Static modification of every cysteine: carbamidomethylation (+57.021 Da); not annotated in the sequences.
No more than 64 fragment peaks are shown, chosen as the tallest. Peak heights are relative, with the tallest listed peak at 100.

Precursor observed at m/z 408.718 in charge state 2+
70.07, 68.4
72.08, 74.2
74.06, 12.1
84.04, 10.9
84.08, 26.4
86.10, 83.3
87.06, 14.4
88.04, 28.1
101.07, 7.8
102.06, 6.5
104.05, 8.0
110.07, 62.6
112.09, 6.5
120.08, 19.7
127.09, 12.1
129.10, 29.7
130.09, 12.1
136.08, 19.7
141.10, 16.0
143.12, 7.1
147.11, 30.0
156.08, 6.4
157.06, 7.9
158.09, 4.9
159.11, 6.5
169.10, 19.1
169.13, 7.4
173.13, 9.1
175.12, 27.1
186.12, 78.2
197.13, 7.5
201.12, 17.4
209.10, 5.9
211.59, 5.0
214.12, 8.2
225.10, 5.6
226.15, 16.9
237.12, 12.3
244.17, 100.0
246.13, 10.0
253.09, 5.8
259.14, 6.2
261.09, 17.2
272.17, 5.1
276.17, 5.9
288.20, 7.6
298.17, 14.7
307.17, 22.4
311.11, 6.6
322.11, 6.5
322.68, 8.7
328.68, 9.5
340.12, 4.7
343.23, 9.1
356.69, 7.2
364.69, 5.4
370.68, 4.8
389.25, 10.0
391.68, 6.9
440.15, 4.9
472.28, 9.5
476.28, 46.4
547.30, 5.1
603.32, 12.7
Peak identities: 147.11 y1, 244.17 y2, 343.23 y3, 472.28 y4, 603.32 y5, 214.12 b2, 129.10 y1-H2O, 130.09 y1-NH3, 226.15 y2-H2O, 87.06 a1, 186.12 a2, 70.07 imm. P, 72.08 imm. V, 84.04 imm. E-H2O, 84.08 imm. K-NH3, 102.06 imm. E, 104.05 imm. M
Candidates:
#1 NVMEVPK (0.99)
Modifications: none | Explained intensity: 45% | Bond coverage: 5 of 6 | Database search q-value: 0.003 | Measured neutral mass: 815.421 Da | Stretches of unproven order: N1-V2

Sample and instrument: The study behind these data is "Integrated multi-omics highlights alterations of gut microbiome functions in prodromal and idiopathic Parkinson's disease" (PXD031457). Sample details: organism: human gut metagenome; material: feces. enzyme=trypsin. Note that the instrument was Q Exactive HF.